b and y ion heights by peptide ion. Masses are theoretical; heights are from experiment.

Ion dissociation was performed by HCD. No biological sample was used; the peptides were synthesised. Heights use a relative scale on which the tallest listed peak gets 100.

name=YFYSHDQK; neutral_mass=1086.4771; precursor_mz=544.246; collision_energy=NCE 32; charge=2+
ProductMz,I,Annotation
941.379,2,b7
924.421,28,y7
813.320,15,b6
777.353,100,y6
698.293,2,b5
614.289,40,y5
561.234,1,b4
527.257,19,y4
474.202,2,b3
462.714,12,y7++
390.198,12,y3
389.180,9,y6++
311.139,28,b2
307.648,1,y5++
275.171,16,y2
264.132,1,y4++
147.113,9,y1
$$$$

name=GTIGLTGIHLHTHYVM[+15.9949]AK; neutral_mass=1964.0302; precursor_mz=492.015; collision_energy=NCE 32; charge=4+
ProductMz,I,Annotation
1002.483,11,y8
865.424,7,y7
847.446,33,y15++
818.935,14,y14++
764.376,12,y6
762.393,100,y13++
711.869,50,y12++
683.358,9,y11++
627.317,45,y5
626.816,32,y10++
606.982,7,b17+++
600.335,5,b7
565.300,31,y15+++
558.287,17,y9++
546.292,15,y14+++
534.291,4,b15+++
508.598,32,y13+++
501.745,8,y8++
474.915,8,y12+++
464.254,11,y4
433.215,10,y7++
418.213,12,y10+++
382.692,19,y6++
365.185,10,y3
329.182,9,b4
314.162,3,y5++
272.160,15,b3
218.150,7,y2
159.076,29,b2
147.113,27,y1
$$$$

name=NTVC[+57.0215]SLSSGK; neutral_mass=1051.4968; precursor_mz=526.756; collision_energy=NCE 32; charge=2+
ProductMz,I,Annotation
938.461,5,y9
837.413,57,y8
738.345,100,y7
578.314,26,y6
491.282,10,y5
419.210,8,y8++
378.198,22,y4
369.676,6,y7++
315.166,7,b3
291.166,10,y3
216.098,29,b2
204.134,5,y2
147.113,18,y1
$$$$

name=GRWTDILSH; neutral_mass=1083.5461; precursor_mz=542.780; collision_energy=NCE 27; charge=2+
ProductMz,I,Annotation
929.484,85,b8
871.431,6,y7
842.452,66,b7
729.368,25,b6
685.352,2,y6
616.284,34,b5
584.304,2,y5
501.257,2,b4
469.277,13,y4
465.246,2,b8++
436.219,1,y7++
421.730,2,b7++
365.188,1,b6++
356.193,11,y3
243.109,60,y2
214.130,3,b2
156.077,100,y1
$$$$

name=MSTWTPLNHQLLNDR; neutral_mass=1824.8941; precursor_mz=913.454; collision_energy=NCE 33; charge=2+
ProductMz,I,Annotation
1694.861,1,y14
1651.790,1,b14
1607.829,1,y13
1536.763,1,b13
1506.781,5,y12
1422.720,1,b12
1320.702,20,y11
1309.636,1,b11
1219.654,100,y10
1196.552,2,b10
1122.601,6,y9
1068.493,2,b9
1009.517,15,y8
895.474,22,y7
847.934,3,y14++
804.418,5,y13++
758.416,14,y6
753.894,5,y12++
660.855,16,y11++
630.357,14,y5
610.331,51,y10++
607.254,3,b5
561.804,3,y9++
517.273,11,y4
506.207,3,b4
505.262,6,y8++
448.241,3,y7++
404.189,9,y3
320.127,10,b3
290.146,3,y2
219.080,5,b2
175.119,24,y1
$$$$

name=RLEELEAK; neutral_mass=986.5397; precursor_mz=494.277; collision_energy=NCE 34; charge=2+
ProductMz,I,Annotation
841.441,25,b7
831.446,2,y7
770.404,100,b6
718.362,1,y6
641.362,35,b5
589.319,2,y5
528.278,38,b4
460.277,4,y4
399.235,7,b3
385.706,1,b6++
347.193,3,y3
321.184,1,b5++
270.192,2,b2
264.642,1,b4++
218.150,61,y2
147.113,41,y1
$$$$

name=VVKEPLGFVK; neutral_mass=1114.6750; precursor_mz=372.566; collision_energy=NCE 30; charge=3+
ProductMz,I,Annotation
789.451,17,y7
660.408,54,y6
563.355,10,y5
553.334,22,b5
459.276,20,y8++
456.282,24,b4
450.271,69,y4
393.250,12,y3
330.708,6,y6++
327.239,3,b3
277.171,7,b5++
246.181,62,y2
199.144,13,b2
197.128,16,y3++
147.113,100,y1
$$$$

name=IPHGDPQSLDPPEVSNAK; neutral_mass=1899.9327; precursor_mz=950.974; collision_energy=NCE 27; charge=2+
ProductMz,I,Annotation
1553.744,4,y15
1482.722,2,b14
1383.654,5,b13
1381.696,14,y13
1157.559,2,b11
1069.552,3,y10
1060.506,53,b10
956.468,5,y9
945.479,6,b9
894.432,10,y17++
877.921,2,b17++
845.905,56,y16++
841.441,100,y8
832.395,3,b8
744.389,2,y7
692.331,2,b13++
520.251,20,b5
518.293,5,y5
419.225,6,y4
348.203,6,b3
332.193,3,y3
218.150,3,y2
147.113,3,y1
$$$$

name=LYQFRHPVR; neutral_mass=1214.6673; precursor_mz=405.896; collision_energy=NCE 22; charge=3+
ProductMz,I,Annotation
845.442,1,b6
708.383,1,b5
551.799,41,y8++
521.285,1,b8++
508.299,1,y4
470.267,38,y7++
423.224,3,b6++
406.238,100,y6++
371.240,5,y3
354.695,1,b5++
332.704,1,y5++
277.155,2,b2
274.187,1,y2
254.653,1,y4++
186.124,4,y3++
175.119,2,y1
$$$$

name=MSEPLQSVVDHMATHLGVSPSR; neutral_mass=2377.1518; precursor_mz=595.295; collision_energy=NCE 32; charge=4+
ProductMz,I,Annotation
1024.553,22,y10
1016.026,19,y19++
967.499,27,y18++
910.957,54,y17++
852.469,9,y8
846.928,82,y16++
803.412,27,y15++
753.878,59,y14++
704.344,26,y13++
677.686,87,y19+++
646.830,40,y12++
645.335,24,y18+++
607.641,10,y17+++
602.326,100,y6
578.301,10,y11++
545.304,9,y5
502.921,8,y14+++
446.236,20,y4
426.738,7,y8++
219.080,29,b2
175.119,22,y1
$$$$

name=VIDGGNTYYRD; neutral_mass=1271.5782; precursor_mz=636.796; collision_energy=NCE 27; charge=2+
ProductMz,I,Annotation
1173.517,10,y10
1060.433,100,y9
945.406,32,y8
888.385,8,y7
831.363,5,y6
717.320,7,y5
616.273,13,y4
587.262,15,y10++
570.278,5,b10++
453.209,7,y3
328.187,8,b3
290.146,5,y2
213.160,29,b2
134.045,7,y1
$$$$

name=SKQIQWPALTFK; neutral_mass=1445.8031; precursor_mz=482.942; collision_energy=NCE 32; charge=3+
ProductMz,I,Annotation
939.505,1,b8
862.482,13,y7
771.415,5,b6
676.403,100,y6
585.336,21,b5
579.350,26,y5
508.313,17,y4
457.277,13,b4
434.737,2,b7++
431.745,1,y7++
395.229,21,y3
386.211,3,b6++
344.193,15,b3
338.705,34,y6++
294.181,15,y2
293.171,2,b5++
216.134,11,b2
147.113,8,y1
$$$$

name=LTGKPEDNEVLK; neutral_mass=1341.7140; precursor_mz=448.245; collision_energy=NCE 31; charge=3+
ProductMz,I,Annotation
984.463,2,b9
943.473,100,y8
846.420,6,y7
717.378,8,y6
615.322,58,y11++
602.351,8,y5
564.798,19,y10++
542.269,2,b10++
536.288,17,y9++
492.735,2,b9++
472.240,44,y8++
359.265,4,y3
260.197,13,y2
215.139,12,b2
147.113,18,y1
$$$$

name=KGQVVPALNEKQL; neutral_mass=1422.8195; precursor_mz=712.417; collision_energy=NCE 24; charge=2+
ProductMz,I,Annotation
1295.732,7,y12
1238.710,1,y11
1164.674,38,b11
1110.652,3,y10
1036.579,25,b10
1011.583,11,y9
912.515,66,y8
907.536,11,b9
815.462,2,y7
793.493,18,b8
744.425,4,y6
680.409,9,b7
648.370,3,y12++
646.870,95,b12++
631.341,9,y5
619.859,1,y11++
609.372,3,b6
582.840,8,b11++
518.793,3,b10++
517.298,6,y4
512.319,100,b5
456.761,1,y8++
454.272,1,b9++
413.251,19,b4
388.255,15,y3
314.182,6,b3
260.160,30,y2
186.124,2,b2
132.102,1,y1
$$$$